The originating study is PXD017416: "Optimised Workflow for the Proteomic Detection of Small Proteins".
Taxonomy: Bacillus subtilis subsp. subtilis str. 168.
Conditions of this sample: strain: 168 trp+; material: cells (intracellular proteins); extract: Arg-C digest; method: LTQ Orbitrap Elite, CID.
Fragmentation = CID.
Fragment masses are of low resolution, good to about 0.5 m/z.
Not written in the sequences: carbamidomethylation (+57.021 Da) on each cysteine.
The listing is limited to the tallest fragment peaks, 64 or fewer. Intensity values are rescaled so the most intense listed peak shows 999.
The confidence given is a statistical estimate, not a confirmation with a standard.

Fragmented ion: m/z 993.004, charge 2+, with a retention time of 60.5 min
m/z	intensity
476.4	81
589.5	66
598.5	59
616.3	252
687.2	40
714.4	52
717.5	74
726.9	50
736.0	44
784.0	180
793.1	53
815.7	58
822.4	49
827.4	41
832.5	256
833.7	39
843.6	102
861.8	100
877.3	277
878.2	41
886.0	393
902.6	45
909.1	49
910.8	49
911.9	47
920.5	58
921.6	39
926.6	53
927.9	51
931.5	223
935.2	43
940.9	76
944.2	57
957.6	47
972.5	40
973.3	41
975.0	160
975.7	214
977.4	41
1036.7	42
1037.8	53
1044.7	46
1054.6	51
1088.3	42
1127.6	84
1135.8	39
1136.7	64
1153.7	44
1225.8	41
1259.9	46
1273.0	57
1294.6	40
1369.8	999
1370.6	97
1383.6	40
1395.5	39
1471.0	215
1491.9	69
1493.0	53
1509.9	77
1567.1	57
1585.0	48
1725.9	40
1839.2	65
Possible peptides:
1) DVWNTPNNIVN[Deamidated]QLSELK	0.85
2) DVWNTPNNIVNQ[Deamidated]LSELK	0.10
The peaks do not settle the modification site.
Elemental formula: C87H137N23O30; Calculated monoisotopic mass: 1983.9902 Da; Cleavages seen: 12 of 16; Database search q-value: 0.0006; Taxon: Bacillus subtilis; Residues whose order the peaks leave open: D1-V2, P6-N7, S14-E15, L16-K17
Fragment matches, assuming the first: y(4) at 476.4 | y(5) at 589.5 | y(6) at 717.5 | y(7) at 832.5 | y(8) at 931.5 | y(9) at 1044.7 | y(12) at 1369.8 | y(13) at 1471.0 | y(13)^2+ at 736.0 | y(14) at 1585.0 | y(14)^2+ at 793.1 | y(15)^2+ at 886.0 | b(5) at 616.3 | b(7) at 827.4 | b(9) at 1054.6 | b(10) at 1153.7 | b(13) at 1509.9 | b(15) at 1725.9 | y(14)-H2O^2+ at 784.0 | y(15)-H2O^2+ at 877.3 | b(5)-H2O at 598.5 | b(9)-H2O at 1036.7 | b(10)-H2O at 1135.8 | b(10)-NH3 at 1136.7 | b(13)-H2O at 1491.9 | y(7) iso1 at 833.7 | y(12) iso1 at 1370.6